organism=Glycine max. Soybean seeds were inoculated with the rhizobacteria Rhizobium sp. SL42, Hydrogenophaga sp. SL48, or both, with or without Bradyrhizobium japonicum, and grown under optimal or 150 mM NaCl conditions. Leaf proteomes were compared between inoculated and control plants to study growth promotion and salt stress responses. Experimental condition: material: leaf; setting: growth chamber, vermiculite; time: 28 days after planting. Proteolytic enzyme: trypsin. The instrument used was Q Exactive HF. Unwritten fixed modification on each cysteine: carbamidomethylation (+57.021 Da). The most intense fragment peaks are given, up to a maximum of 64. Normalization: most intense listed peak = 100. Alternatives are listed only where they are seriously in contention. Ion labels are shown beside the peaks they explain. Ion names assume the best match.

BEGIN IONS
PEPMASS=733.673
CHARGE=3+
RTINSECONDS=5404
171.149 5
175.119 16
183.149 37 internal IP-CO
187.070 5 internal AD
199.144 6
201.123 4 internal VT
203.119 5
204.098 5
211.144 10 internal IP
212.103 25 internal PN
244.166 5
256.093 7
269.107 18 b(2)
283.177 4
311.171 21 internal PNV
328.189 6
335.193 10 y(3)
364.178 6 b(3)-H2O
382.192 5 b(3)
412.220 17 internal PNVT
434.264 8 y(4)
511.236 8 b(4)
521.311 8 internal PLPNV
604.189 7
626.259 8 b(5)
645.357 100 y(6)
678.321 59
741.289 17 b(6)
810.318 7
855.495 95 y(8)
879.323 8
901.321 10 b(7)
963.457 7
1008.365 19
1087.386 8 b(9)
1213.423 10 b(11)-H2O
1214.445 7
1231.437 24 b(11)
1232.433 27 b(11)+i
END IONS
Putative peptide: HMIEDDCADSGIPLPNVTSK 99%
Modifications: only the fixed ones | Explained intensity: 74% | Bonds covered: 12 of 19 | Precursor neutral mass: 2197.997 Da | Order not fixed by the main ion series: H1-M2, A8-D9, S10-G11, P13-L14, P15-N16, T18-K20